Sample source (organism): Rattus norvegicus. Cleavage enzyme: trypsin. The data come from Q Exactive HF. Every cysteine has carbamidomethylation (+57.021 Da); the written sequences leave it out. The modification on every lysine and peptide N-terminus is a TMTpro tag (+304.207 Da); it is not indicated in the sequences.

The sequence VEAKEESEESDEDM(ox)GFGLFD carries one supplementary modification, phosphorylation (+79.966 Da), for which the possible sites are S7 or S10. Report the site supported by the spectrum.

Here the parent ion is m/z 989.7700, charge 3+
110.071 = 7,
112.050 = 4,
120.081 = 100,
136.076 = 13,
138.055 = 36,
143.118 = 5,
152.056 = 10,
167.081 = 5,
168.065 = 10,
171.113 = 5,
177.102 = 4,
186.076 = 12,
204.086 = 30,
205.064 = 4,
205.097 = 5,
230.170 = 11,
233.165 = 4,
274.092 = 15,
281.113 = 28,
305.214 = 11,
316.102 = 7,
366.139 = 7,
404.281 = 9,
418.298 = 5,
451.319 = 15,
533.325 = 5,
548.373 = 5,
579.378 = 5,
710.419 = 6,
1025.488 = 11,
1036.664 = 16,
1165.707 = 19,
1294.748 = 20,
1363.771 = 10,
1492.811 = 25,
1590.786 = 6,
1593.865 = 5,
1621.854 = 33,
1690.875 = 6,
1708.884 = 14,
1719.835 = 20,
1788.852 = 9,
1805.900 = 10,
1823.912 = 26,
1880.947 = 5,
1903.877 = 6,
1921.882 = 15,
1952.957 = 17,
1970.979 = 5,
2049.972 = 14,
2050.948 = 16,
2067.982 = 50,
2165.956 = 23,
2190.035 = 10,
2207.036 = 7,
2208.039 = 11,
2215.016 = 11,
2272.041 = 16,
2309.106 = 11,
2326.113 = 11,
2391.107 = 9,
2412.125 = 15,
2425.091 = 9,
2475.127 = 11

Localized to S7: VEAKEES(ph)EESDEDM(ox)GFGLFD. Checked against b8 at 1590.786 and b9 at 1719.835: S7 fits, no fit for S10.

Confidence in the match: almost certain, 99%
What each peak is:
120.081 → imm. F
2067.982 → b13-H3PO4
1621.854 → b9-H3PO4
281.113 → y2
1823.912 → b11-H3PO4
1492.811 → b8-H3PO4
2165.956 → b13
1719.835 → b9
1294.748 → b6
1165.707 → b5
1952.957 → b12-H3PO4
2272.041 → b15-H3PO4
2050.948 → b12
1036.664 → b4
1921.882 → b11
1708.884 → b10-H3PO4
305.214 → whole tag
2215.016 → b14-H3PO4
1363.771 → b7-H3PO4
1788.852 → b10-H2O
404.281 → b1
1590.786 → b8
1903.877 → b11-H2O
171.113 → GL internal
533.325 → b2
205.097 → GF internal
143.118 → GL-CO internal
205.064 → M(ox)G internal
177.102 → GF-CO internal